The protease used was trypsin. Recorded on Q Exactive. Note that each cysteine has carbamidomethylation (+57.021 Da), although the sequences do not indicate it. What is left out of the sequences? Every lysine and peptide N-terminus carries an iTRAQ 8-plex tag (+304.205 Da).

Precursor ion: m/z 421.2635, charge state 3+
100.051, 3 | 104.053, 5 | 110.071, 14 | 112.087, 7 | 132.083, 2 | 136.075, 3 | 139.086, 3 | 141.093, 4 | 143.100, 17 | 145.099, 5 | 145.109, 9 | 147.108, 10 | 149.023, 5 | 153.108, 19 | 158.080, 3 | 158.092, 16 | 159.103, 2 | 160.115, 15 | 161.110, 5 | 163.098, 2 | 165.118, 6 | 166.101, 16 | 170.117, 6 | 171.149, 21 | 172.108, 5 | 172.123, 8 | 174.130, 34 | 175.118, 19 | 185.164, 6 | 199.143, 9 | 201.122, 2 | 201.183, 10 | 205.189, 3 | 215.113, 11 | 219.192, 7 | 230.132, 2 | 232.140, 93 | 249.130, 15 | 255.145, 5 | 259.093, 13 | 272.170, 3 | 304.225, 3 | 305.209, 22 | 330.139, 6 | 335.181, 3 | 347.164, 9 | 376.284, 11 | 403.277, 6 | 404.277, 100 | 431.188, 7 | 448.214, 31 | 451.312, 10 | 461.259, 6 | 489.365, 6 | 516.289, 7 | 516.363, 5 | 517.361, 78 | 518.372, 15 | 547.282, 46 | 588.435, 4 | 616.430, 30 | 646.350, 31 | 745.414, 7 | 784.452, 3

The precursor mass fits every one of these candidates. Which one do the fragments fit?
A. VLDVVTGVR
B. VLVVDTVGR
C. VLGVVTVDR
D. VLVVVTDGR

D
Matching the b and y ions to the spectrum gives 4 for A, 8 for B, 4 for C and 10 for D.

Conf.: secure
Ions assigned:
175.118	y1
232.140	y2
347.164	y3
448.214	y4
547.282	y5
646.350	y6
745.414	y7
404.277	b1
517.361	b2
616.430	b3
158.092	y1-NH3
215.113	y2-NH3
330.139	y3-NH3
431.188	y4-NH3
376.284	a1
489.365	a2
588.435	a3
171.149	internal VV-CO
199.143	internal VV
201.122	internal VT
112.087	imm(R-NH3)
305.209	tag ion